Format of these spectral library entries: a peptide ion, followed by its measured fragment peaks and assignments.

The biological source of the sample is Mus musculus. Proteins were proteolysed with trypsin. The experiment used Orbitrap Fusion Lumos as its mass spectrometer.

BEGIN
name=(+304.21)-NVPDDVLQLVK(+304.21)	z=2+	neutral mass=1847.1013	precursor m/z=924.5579
[112.300, 59]
[137.986, 54]
[147.555, 58]
[148.651, 60]
[161.828, 59]
[193.509, 66]
[230.169, 227]
[283.935, 73]
[305.214, 167] tag ion
[419.256, 794] b1
[442.794, 74]
[451.319, 846] y1
[490.330, 523] a2
[518.324, 999] b2
[540.266, 116] internal-PDDVL
[550.388, 437] y2
[663.470, 359] y3
[668.324, 116] internal-PDDVLQ
[678.590, 71]
[716.380, 95]
[730.405, 174] b4
[791.530, 236] y4
[845.430, 502] b5
[881.476, 239]
[904.614, 228] y5
[944.498, 382] b6
[1003.681, 208] y6
[1057.581, 313] b7
[1074.804, 81]
[1118.698, 92] y7
[1148.405, 75]
[1185.638, 298] b8
[1298.723, 227] b9
[1330.786, 562] y9
[1397.788, 284] b10
[1429.864, 97] y10
[1687.965, 330]
[1690.001, 110]
[1690.975, 207]
[1790.027, 244]
[1831.089, 103]
END
Confidence in the match: almost certain

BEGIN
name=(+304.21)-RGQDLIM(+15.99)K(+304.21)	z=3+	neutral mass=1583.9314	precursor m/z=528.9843
[110.071, 158]
[120.080, 27]
[136.075, 102]
[174.054, 65]
[175.118, 73]
[194.647, 32]
[195.654, 69]
[230.169, 85]
[253.092, 32]
[305.213, 173] tag ion
[322.239, 42]
[323.224, 89]
[341.191, 54]
[345.220, 36]
[372.700, 29] b4-NH3²⁺
[388.286, 93]
[390.302, 31]
[405.188, 28]
[406.260, 32]
[418.297, 65]
[451.318, 131] y1
[475.317, 71]
[494.297, 58] b6²⁺
[501.326, 27]
[522.979, 45] prec-H2O³⁺
[534.354, 122] y2-CH4SO
[544.821, 30]
[566.324, 31]
[576.821, 46]
[590.345, 116]
[598.352, 51] y2
[621.984, 29]
[647.438, 31] y3-CH4SO
[680.403, 125]
[687.376, 53]
[712.403, 69]
[714.348, 29]
[718.405, 39]
[744.394, 63] b4-NH3
[760.521, 82] y4-CH4SO
[761.419, 377] b4
[763.385, 46]
[824.520, 40] y4
[838.561, 131]
[874.503, 87] b5
[959.592, 195] a6
[966.620, 112]
[987.587, 53] b6
[1012.620, 29]
[1056.688, 214]
[1069.641, 74]
[1095.662, 140]
[1140.677, 64]
[1200.657, 41]
[1206.685, 31]
[1210.692, 45]
[1212.699, 30]
[1264.655, 30]
[1269.718, 33]
[1360.798, 276]
[1384.746, 58]
[1412.796, 65]
[1424.797, 166]
[1520.934, 999]
END
Confidence in the match: highly likely

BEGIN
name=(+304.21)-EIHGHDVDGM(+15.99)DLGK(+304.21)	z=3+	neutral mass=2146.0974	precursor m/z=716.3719
[110.071, 114] immonium H
[156.742, 42]
[167.092, 96]
[175.118, 117]
[192.173, 43]
[230.170, 179]
[233.179, 77]
[241.309, 49]
[250.702, 50]
[253.093, 110] internal-HD
[305.213, 146] tag ion
[310.114, 106] internal-GHD
[342.871, 55]
[408.205, 53]
[434.256, 242] b1
[451.319, 200] y1
[467.638, 55]
[494.280, 55]
[496.754, 82]
[508.340, 403] y2
[524.211, 63]
[547.340, 230] b2
[576.647, 51]
[588.463, 59]
[617.273, 58]
[621.423, 193] y3
[624.318, 59]
[656.407, 114] a3
[660.389, 77]
[668.903, 214]
[677.105, 56]
[679.551, 67]
[684.398, 233] b3
[684.878, 82]
[710.703, 94]
[736.449, 142] y4
[741.420, 233] b4
[834.270, 52]
[850.485, 226] a5
[876.510, 214] y6-CH4SO
[878.479, 145] b5
[878.494, 68]
[940.510, 65] y6
[956.497, 63]
[974.519, 60]
[991.533, 272] y7-CH4SO
[993.505, 999] b6
[993.519, 152]
[1055.532, 131] y7
[1064.581, 117] a7
[1090.600, 88] y8-CH4SO
[1092.573, 227] b7
[1205.630, 65] y9-CH4SO
[1207.600, 317] b8
[1209.611, 63]
[1276.745, 112]
[1385.767, 105]
[1432.693, 267]
[1462.684, 87] b11-CH4SO
[1914.901, 58]
[1927.987, 134]
[1987.978, 104]
[2066.079, 85]
[2084.090, 201]
END
Confidence in the match: almost certain

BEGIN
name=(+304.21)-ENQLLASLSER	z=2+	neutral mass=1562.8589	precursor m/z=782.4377
[124.824, 44]
[125.106, 43]
[141.236, 47]
[158.092, 66] y1-NH3
[163.780, 58]
[175.117, 529] y1
[221.468, 62]
[230.169, 235]
[305.214, 142] tag ion
[321.208, 195]
[333.209, 86]
[346.153, 66]
[374.165, 93] y3-NH3
[376.287, 90]
[395.223, 173]
[395.527, 61]
[404.281, 351]
[434.255, 231] b1
[447.324, 219]
[451.318, 176]
[492.255, 87]
[504.274, 87] y4
[565.323, 75]
[587.348, 71]
[591.305, 118] y5
[625.354, 64]
[662.346, 109] y6
[676.356, 342] b3
[746.434, 154]
[773.494, 111]
[789.442, 124] b4
[885.495, 81] b5-NH3
[888.510, 134] y8
[902.527, 182] b5
[973.559, 145] b6
[1016.562, 90] y9
[1043.573, 84] b7-NH3
[1061.599, 110]
[1086.025, 80]
[1130.610, 330] y10
[1259.676, 71]
[1317.685, 85]
[1334.691, 195]
[1385.702, 142]
[1388.715, 111]
[1402.721, 433]
[1403.722, 999]
[1432.723, 80]
[1433.702, 78]
[1434.729, 122]
[1546.832, 111]
END
Confidence in the match: almost certain